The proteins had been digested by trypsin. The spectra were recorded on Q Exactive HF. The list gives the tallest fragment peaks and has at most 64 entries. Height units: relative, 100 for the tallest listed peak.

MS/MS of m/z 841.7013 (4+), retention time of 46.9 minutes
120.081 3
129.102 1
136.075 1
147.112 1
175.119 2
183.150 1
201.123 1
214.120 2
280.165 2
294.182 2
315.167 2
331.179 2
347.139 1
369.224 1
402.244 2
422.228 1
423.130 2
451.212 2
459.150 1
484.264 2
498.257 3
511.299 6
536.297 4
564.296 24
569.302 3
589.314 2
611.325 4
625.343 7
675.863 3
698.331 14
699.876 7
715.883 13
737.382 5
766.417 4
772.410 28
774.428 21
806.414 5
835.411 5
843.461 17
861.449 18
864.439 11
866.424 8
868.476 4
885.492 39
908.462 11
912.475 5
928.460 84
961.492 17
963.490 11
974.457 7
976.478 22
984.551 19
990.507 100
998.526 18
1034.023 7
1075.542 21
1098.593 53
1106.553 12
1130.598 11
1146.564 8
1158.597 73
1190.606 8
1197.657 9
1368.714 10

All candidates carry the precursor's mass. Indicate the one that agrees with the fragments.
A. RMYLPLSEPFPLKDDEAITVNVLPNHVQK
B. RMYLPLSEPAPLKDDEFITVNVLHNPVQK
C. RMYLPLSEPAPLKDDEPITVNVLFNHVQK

C, that is, RMYLPLSEPAPLKDDEPITVNVLFNHVQK.

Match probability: 99%
Labelled peaks: y1 = 147.112, y4 = 511.299, y5 = 625.343, y6 = 772.410, y7 = 885.492, y8 = 984.551, y9 = 1098.593, y10 = 1197.657, y17 2+ = 998.526, b3 = 451.212, b4 = 564.296, b5 2+ = 331.179, b6 = 774.428, b7 = 861.449, b8 = 990.507, b10 = 1158.597, b12 = 1368.714, b16 2+ = 928.460, b21 2+ = 1190.606, y1-H2O = 129.102, y7-NH3 = 868.476, y8-NH3 2+ = 484.264, y20-NH3 2+ = 1130.598, b7-H2O = 843.461, b7-H2O 2+ = 422.228, b12-H2O 2+ = 675.863, b19-NH3 2+ = 1075.542, a4 = 536.297, internal LS = 201.123, internal VN = 214.120, internal TVN = 315.167, internal PLKDDE = 698.331, immonium F = 120.081, immonium Y = 136.075